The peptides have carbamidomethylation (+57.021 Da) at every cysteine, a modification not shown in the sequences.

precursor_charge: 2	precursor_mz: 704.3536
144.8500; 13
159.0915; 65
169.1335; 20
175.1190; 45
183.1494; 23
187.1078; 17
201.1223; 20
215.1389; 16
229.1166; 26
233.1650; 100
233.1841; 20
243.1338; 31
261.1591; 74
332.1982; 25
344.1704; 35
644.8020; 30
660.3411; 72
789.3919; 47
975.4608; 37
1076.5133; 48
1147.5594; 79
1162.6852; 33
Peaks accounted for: 175.1190: y1 | 660.3411: y5 | 789.3919: y6 | 975.4608: y7 | 1076.5133: y8 | 1147.5594: y9 | 261.1591: b2 | 332.1982: b3 | 344.1704: y2-NH3 | 233.1650: a2 | 215.1389: internal EL-CO | 243.1338: internal EL | 159.0915: imm(W)
Proposed peptide: IFATWEGELWR, 99%
Modified residues: none; Calculated monoisotopic mass: 1406.6983 Da; Cleavages seen: 6 of 10; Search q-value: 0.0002; Source protein: D-arabinono-1,4-lactone oxidase (MMYC01_203976, A0A175W6R2); Protein positions: 229-239; Organism: Madurella mycetomatis; Observed mass: 1406.693 Da; Residues the ladder does not order: I1-F2, G7-W10

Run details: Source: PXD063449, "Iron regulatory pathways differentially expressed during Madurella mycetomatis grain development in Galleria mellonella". Species: Madurella mycetomatis. Conditions of this sample: strain: MM55; material: mycelia; treatment: iron limitation; time: 7 days; medium: iron-deplete yeast nitrogen base with glucose and glutamine, pH 6.5; extract: SDS lysate, FASP tryptic digest. Protease used: trypsin. Peptides were fragmented with HCD and the spectra were recorded on Q Exactive.